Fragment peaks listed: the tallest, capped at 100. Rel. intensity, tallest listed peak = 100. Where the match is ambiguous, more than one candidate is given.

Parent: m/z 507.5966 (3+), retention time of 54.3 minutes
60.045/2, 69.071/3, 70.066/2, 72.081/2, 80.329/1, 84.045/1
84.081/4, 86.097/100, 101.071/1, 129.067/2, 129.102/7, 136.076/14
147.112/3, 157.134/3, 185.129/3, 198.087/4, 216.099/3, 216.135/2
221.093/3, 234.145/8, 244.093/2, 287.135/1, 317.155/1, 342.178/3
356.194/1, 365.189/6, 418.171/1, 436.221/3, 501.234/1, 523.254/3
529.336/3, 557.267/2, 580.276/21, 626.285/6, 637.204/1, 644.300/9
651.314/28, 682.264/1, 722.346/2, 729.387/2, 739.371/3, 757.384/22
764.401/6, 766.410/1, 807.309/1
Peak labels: {"60.045": "imm(S)", "84.045": "imm(Q-NH3)", "84.081": "imm(K-NH3)", "86.097": "imm(L/I)", "101.071": "imm(Q)", "129.067": "int. GA", "129.102": "y1-H2O", "147.112": "y1", "157.134": "int. IA-CO", "185.129": "int. IA", "198.087": "int. AGS-H2O", "216.099": "int. AGS", "216.135": "y2-H2O", "234.145": "y2", "244.093": "int. AGD", "287.135": "int. AGSA", "317.155": "y7-H2O^2+", "365.189": "y3", "436.221": "y4", "523.254": "y5", "557.267": "b6", "580.276": "y6", "626.285": "b7-H2O", "644.300": "b7", "651.314": "y7", "729.387": "a8", "739.371": "b8-H2O", "757.384": "b8", "764.401": "y8"}
Best hit: KQGAGDSLIAGSAMSK
Est. probability: 99%
Elemental formula: C62H109N19O23S
Monoisotopic mass: 1519.7664 Da
Intensity explained: 86%
Backbone bonds with an ion: 10 of 15
Neutral mass: 1519.768 Da
Order not fixed by the main ion series: K1-D6

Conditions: In terms of species, the sample is from Homo sapiens. Recorded for this sample: strain: U2OS; material: cells; method: SILAC labelling, Q Exactive. Protein digestion was performed with trypsin. MS2 fragmentation method: HCD.